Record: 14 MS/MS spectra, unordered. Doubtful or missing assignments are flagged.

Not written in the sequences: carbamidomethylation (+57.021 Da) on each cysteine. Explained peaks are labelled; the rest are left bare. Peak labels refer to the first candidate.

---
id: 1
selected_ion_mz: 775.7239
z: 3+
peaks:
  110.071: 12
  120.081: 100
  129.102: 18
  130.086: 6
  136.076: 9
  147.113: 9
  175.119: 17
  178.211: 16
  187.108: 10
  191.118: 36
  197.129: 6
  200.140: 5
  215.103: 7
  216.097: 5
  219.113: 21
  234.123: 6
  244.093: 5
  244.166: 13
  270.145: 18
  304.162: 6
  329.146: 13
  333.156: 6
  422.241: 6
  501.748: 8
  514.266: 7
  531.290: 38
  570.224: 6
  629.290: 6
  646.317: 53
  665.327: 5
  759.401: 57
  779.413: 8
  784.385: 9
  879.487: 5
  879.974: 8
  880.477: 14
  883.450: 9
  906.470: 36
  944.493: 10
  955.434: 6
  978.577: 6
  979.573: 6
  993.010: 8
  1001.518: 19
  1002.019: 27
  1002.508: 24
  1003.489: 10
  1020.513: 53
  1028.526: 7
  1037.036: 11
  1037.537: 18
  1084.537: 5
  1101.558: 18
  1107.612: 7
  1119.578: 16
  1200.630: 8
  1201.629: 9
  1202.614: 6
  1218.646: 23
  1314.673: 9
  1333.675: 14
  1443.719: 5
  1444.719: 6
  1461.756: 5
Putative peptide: no reliable match

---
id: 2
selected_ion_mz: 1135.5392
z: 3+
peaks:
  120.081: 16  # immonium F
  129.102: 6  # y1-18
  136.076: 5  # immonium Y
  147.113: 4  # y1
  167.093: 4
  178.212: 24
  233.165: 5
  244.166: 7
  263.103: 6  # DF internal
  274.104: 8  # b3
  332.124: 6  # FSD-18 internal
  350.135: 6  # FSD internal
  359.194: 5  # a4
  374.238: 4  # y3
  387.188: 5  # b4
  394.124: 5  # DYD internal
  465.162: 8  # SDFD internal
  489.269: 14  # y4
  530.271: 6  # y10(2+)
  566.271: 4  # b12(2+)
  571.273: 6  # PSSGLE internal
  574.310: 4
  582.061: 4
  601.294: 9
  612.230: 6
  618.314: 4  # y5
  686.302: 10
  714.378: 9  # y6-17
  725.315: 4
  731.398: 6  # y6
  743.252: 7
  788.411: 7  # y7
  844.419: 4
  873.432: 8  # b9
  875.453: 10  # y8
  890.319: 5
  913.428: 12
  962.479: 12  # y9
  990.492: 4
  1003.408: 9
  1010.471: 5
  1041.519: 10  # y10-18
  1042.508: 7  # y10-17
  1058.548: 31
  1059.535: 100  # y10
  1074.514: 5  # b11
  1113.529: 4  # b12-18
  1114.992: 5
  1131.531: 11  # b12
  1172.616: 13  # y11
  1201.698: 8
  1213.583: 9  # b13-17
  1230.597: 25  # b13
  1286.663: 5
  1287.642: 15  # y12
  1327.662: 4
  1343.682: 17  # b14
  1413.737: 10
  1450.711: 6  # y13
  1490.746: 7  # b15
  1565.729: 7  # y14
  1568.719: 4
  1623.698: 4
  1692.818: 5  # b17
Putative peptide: SADLSGVKDSNGVIFSDFDYDIPSSGLEN(deam)NIK
ID confidence: 0.90
Not ruled out: SADLSGVKDSNGVIFSDFDYDIPSSGLENN(deam)IK, 0.10
Too few site-determining ions to place the modification firmly.
Mass error: +0.4 ppm | Order taken from the database: S1-D3, S5-D9, S10-N11, S16-D17, N30-I31

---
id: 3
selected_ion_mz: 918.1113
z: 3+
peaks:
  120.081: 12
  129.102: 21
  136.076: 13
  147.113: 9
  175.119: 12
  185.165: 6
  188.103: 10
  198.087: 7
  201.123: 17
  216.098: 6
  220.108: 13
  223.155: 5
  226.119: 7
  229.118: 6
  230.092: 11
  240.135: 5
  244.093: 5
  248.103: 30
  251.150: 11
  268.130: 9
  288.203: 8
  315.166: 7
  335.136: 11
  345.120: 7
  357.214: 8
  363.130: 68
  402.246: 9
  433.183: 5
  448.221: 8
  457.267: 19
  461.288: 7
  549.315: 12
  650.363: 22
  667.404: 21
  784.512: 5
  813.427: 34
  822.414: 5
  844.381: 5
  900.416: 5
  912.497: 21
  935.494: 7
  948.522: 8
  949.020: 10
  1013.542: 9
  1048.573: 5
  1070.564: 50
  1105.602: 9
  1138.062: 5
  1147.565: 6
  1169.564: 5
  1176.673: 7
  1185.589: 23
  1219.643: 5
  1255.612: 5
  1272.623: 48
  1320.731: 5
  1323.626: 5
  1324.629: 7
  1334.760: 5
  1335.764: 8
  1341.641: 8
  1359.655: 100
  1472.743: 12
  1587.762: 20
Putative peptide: no peptide assigned

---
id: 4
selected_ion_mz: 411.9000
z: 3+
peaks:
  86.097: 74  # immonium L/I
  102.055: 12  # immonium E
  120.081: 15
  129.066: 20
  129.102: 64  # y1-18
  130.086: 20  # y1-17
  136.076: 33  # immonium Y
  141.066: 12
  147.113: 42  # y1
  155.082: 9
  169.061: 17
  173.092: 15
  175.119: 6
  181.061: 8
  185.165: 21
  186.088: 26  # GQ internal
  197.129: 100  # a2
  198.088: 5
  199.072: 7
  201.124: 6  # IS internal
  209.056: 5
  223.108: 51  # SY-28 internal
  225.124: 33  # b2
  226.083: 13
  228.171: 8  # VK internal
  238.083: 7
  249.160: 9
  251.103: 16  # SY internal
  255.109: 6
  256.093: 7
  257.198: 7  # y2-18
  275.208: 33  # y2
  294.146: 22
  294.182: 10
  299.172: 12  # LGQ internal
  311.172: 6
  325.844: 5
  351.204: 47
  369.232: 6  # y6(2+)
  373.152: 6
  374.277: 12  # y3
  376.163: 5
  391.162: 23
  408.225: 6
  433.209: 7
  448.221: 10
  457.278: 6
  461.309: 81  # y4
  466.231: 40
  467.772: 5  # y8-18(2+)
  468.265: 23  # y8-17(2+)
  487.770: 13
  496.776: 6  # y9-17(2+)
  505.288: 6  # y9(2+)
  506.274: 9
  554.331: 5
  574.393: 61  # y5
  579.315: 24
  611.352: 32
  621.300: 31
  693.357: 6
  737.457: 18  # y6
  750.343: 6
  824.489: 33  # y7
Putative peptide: (pyro)-ELGQSYISVKK
ID confidence: 0.99
Mass error: +1.4 ppm | Order taken from the database: E1-L2, G3-Q4

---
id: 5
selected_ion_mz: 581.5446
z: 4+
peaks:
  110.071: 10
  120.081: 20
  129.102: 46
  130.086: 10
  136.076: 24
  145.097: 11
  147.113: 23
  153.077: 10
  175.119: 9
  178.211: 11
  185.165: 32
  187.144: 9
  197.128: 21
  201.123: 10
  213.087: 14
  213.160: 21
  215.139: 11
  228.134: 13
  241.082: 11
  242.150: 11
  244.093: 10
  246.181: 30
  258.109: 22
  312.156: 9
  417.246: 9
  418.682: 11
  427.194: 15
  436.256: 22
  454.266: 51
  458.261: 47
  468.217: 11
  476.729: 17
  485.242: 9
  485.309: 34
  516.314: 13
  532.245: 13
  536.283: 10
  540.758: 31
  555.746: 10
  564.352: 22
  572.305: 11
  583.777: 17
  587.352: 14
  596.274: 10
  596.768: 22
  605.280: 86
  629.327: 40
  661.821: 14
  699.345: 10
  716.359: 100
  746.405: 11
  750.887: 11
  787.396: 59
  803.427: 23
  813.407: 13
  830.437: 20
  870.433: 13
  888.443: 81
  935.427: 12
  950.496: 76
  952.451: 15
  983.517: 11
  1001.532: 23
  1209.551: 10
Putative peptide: none found

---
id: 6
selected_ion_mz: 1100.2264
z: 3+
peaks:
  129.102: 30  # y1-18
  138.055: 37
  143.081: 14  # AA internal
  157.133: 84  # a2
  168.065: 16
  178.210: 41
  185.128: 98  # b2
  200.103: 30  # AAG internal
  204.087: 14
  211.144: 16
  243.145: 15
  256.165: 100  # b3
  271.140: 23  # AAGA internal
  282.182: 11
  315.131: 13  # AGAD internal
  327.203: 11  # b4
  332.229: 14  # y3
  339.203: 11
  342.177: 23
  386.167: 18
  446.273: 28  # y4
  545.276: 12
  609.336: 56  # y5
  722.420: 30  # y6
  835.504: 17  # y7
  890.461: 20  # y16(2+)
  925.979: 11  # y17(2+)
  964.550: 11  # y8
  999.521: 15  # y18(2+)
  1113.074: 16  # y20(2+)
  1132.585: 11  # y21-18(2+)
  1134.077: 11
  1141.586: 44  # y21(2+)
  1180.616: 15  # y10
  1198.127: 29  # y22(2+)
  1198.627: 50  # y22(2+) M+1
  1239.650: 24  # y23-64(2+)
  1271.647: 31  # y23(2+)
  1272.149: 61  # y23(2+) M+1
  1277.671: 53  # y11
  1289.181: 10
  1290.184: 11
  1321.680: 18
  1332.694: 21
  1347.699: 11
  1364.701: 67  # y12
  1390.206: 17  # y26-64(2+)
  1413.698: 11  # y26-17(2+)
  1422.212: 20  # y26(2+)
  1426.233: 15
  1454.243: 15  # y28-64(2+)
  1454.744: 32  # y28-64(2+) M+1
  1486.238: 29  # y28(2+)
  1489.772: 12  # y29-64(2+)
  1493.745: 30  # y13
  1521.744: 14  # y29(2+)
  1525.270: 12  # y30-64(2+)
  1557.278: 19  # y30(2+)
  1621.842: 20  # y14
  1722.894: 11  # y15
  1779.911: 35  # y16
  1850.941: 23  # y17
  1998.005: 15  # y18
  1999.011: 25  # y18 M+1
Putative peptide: AIAAGADSVM(ox)IGNLFAGTKESPSEEIIYNGKK picked at isotope +1
ID confidence: 0.99
Order taken from the database: A1-I2, G5-A6, D7-V9, N13-L14, S23-E24, G30-K32

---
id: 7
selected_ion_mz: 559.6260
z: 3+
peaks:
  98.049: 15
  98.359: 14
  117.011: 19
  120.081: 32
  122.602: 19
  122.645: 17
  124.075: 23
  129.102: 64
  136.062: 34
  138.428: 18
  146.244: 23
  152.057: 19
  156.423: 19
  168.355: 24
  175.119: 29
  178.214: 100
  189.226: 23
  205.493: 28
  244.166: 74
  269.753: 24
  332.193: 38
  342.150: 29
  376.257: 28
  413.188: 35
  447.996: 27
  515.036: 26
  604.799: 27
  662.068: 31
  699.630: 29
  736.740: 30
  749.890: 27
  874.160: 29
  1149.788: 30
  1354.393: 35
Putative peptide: no confident match

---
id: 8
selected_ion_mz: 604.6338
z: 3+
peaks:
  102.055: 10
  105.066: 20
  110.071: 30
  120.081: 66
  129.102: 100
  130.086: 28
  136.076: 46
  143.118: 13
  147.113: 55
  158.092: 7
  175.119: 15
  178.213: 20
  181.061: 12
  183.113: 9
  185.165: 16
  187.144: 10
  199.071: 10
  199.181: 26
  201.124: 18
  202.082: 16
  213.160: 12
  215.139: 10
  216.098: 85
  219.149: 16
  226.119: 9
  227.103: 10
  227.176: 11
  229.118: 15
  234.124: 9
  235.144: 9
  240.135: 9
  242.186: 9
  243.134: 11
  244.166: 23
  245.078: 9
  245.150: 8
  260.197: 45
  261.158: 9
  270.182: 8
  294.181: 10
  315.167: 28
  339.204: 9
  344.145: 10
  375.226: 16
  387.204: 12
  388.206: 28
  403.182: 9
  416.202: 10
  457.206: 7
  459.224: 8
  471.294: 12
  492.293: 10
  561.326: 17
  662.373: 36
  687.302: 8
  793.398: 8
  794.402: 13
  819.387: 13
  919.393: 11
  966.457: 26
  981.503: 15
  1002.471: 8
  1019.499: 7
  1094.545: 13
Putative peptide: unassigned

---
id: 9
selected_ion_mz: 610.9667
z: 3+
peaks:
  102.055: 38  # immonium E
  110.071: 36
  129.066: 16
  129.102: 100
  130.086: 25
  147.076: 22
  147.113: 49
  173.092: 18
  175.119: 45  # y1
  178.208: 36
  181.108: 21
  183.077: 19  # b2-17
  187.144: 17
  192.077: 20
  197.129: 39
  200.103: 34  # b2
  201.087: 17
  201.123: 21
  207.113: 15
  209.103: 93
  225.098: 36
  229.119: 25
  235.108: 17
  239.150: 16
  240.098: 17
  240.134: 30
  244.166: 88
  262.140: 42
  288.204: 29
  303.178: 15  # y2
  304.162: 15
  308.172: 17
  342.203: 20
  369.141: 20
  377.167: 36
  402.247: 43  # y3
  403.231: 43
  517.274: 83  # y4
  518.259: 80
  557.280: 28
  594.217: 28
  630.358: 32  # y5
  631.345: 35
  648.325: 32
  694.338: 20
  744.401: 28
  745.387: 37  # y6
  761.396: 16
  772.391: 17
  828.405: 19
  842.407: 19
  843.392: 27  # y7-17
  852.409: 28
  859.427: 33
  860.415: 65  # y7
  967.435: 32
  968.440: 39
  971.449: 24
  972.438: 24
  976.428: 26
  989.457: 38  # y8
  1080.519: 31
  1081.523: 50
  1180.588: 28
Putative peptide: AQQKLDSAEDN(deam)LDVQR
ID confidence: 0.80
Not ruled out: AQQKLDSAEDNLDVQ(deam)R, 0.15
Too few site-determining ions to place the modification firmly.

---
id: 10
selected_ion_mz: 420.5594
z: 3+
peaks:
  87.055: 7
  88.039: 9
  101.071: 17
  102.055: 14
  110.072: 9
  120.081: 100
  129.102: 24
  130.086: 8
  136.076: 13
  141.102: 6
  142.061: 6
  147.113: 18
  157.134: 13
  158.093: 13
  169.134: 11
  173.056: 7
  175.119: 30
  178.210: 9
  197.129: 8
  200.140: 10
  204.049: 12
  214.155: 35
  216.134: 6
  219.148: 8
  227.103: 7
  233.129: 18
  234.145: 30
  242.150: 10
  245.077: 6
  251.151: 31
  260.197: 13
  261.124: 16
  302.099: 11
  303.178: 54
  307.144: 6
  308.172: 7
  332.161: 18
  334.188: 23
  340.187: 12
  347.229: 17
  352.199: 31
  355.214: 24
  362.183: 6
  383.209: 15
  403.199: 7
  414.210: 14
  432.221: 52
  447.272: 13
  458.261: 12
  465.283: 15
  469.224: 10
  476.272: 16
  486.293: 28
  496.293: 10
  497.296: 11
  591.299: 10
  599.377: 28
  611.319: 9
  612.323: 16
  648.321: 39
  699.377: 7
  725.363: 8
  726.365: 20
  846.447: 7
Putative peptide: not identified

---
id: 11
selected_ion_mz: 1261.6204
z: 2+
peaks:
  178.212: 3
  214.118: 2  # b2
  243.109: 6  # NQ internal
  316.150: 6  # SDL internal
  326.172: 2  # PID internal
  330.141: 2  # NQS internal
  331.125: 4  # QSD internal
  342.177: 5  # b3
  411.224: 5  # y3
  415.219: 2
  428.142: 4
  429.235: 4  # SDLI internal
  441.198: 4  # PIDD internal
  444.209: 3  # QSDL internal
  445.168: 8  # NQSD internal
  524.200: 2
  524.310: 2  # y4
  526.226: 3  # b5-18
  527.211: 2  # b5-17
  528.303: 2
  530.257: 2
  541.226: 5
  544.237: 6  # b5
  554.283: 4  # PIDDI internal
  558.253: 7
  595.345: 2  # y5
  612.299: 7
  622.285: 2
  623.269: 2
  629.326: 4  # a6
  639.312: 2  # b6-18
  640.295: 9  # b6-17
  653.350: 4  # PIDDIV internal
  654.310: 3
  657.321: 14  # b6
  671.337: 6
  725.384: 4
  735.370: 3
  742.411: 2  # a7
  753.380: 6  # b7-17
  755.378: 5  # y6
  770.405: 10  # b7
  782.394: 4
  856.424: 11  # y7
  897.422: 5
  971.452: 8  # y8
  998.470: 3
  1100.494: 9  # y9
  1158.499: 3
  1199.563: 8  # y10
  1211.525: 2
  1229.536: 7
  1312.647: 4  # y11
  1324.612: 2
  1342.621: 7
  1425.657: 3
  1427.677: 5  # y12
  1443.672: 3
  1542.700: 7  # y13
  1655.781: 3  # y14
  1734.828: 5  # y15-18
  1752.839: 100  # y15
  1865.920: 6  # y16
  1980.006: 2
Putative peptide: VNQSDLIPIDDIVEDTCAITYK
ID confidence: 0.99
Mass error: +0.2 ppm | Order taken from the database: V1-N2, S4-D5, T20-K22

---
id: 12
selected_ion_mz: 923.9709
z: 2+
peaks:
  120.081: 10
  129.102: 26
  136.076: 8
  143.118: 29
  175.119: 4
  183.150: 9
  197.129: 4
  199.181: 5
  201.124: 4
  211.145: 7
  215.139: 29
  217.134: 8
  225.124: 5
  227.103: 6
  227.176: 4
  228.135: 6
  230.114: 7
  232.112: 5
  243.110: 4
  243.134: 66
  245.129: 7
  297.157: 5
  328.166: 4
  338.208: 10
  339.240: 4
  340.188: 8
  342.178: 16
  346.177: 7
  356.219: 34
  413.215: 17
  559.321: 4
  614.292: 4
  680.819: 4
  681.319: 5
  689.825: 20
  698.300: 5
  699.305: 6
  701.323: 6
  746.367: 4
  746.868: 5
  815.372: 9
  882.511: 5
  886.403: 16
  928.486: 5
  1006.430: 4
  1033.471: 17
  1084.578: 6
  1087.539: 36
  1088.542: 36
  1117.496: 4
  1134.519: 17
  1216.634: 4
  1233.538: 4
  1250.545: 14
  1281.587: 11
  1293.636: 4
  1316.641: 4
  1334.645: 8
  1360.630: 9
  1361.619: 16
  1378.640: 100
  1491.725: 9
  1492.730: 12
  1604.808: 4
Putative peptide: none found

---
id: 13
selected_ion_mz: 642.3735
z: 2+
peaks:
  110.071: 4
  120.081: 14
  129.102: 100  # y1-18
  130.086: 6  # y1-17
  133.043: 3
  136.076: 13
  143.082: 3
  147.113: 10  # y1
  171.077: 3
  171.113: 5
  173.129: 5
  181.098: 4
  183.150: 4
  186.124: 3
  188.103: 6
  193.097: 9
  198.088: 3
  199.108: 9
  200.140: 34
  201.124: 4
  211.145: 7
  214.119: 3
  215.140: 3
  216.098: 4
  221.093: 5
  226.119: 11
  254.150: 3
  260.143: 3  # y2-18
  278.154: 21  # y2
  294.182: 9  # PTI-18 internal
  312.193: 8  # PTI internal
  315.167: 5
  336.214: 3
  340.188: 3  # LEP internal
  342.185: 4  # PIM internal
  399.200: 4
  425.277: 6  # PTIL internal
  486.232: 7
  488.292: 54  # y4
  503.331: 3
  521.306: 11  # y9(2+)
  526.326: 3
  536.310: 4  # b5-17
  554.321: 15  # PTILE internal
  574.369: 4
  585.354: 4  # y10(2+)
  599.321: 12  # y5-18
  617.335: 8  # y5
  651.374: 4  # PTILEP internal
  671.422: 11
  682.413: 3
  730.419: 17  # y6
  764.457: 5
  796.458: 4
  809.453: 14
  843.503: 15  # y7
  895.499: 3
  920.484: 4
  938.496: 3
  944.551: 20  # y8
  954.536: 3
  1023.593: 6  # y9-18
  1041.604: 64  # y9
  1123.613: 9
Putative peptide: (ac)-AKPTILEPIMK picked at isotope +1
ID confidence: 0.90
Order taken from the database: P8-I9

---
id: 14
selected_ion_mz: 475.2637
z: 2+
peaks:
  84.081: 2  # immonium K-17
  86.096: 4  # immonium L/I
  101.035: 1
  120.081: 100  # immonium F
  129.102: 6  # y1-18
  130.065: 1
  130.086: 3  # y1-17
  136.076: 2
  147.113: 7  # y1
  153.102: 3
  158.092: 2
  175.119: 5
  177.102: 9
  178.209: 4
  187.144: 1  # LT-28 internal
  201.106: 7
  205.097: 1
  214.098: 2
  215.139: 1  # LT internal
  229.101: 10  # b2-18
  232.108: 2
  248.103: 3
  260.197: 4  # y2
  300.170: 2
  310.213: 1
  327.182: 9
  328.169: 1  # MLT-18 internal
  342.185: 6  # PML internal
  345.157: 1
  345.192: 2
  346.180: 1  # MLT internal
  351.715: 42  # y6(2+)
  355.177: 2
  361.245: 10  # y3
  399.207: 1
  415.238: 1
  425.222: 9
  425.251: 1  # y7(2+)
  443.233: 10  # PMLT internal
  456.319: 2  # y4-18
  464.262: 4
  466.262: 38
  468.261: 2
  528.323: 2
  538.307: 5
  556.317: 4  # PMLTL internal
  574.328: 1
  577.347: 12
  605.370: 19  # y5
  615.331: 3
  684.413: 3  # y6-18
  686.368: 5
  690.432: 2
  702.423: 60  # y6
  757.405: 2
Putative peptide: (ac)-GFPMLTLK picked at isotope +1
ID confidence: 0.90
Order taken from the database: M4-L5

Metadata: The sample is from Borreliella burgdorferi. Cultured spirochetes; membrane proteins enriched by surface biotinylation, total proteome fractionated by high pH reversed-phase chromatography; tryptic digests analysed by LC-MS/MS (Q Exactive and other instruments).